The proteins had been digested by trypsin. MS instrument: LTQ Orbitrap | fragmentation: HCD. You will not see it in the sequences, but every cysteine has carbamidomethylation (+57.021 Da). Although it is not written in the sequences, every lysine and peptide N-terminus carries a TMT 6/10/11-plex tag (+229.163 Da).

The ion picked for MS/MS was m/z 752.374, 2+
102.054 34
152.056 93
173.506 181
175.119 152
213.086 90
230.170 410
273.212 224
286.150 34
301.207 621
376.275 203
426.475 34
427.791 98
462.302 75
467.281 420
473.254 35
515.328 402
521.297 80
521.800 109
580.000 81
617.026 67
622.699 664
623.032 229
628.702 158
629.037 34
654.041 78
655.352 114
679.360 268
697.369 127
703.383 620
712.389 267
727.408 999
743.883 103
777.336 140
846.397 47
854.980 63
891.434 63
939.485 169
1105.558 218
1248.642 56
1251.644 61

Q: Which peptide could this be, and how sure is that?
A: APS[+79.9663]PDPDLVQR, probability 0.99

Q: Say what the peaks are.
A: 175.119 [y1], 213.086 [PD internal], 230.170 [intact tag], 273.212 [a1], 286.150 [y2-NH3], 301.207 [b1], 467.281 [b3-H3PO4], 515.328 [y4], 679.360 [b5-H3PO4], 703.383 [precursor-H3PO4^2], 727.408 [y6], 777.336 [b5], 891.434 [b7-H3PO4], 939.485 [y8], 1105.558 [y10-H3PO4]